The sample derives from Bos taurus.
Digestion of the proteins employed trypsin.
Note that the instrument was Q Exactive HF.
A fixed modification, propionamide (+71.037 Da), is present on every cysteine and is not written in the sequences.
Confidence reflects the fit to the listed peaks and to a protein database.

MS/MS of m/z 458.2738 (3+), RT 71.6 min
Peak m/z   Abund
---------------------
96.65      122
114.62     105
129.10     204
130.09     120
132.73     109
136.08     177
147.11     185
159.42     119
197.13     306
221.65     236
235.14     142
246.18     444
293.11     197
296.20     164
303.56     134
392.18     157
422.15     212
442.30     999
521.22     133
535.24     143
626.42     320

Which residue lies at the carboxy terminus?
Residue: lysine (K).

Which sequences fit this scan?
VYEELLAIPVVK
Est. probability: 0.99
Alternatives: -

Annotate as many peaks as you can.
m/z 129.10: y(1)-H2O
m/z 130.09: y(1)-NH3
m/z 136.08: immonium Y
m/z 147.11: y(1)
m/z 197.13: int(PV)
m/z 221.65: y(4)^2
m/z 235.14: a(2)
m/z 246.18: y(2)
m/z 293.11: int(YE)
m/z 296.20: int(PVV)
m/z 392.18: b(3)
m/z 422.15: int(YEE)
m/z 442.30: y(4)
m/z 521.22: b(4)
m/z 535.24: int(YEEL)
m/z 626.42: y(6)

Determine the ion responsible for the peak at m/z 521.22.
The peak at m/z 521.22 is b(4): the first 4 residues (VYEE), charge 1+.

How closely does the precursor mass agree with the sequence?
Theoretical m/z 458.2744; mass error -1.3 ppm.

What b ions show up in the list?
b3 and b4.